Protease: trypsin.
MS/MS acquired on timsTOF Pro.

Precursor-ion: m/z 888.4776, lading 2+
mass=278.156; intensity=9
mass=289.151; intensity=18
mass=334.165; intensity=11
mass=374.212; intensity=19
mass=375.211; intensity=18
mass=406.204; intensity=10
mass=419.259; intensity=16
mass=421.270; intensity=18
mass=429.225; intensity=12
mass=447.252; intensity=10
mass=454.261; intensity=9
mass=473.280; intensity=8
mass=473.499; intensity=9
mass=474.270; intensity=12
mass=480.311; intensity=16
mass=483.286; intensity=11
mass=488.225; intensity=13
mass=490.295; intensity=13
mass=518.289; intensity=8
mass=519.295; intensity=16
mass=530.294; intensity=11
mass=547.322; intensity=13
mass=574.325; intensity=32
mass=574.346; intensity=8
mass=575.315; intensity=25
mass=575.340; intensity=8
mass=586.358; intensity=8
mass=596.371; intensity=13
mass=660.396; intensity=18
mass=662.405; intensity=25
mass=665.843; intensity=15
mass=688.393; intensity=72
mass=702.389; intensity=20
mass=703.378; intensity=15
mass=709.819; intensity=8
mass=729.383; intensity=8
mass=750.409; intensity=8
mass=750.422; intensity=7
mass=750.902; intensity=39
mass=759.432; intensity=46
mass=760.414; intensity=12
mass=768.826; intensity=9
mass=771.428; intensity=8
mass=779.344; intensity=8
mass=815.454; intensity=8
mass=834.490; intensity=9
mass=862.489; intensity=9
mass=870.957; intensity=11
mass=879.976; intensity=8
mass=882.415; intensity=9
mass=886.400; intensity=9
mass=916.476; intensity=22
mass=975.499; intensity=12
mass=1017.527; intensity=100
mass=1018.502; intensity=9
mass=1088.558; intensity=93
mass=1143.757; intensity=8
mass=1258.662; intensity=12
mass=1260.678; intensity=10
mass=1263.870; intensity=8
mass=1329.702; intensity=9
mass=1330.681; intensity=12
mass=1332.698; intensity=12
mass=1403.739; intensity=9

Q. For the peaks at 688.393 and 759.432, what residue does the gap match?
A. Delta = 71.039; match: alanine (A) (residue mass 71.037).

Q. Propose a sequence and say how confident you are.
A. YIGLAGLATDVQTVAQR (confidence 0.99)

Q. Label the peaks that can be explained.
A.
374.212: y3
419.259: a4
447.252: b4
473.280: y4
490.295: a5
518.289: b5
547.322: a6
574.325: y5
575.315: b6
688.393: b7
702.389: y6
750.409: y15++
759.432: b8
879.976: precursor-NH3++
916.476: y8
975.499: b10
1017.527: y9
1088.558: y10
1258.662: y12
1329.702: y13

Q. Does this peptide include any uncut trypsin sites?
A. There are none.

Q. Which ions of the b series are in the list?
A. b4, b5, b6, b7, b8 and b10.

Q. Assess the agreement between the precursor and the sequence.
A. With a calculated m/z of 888.4862, the error comes to -9.6 ppm.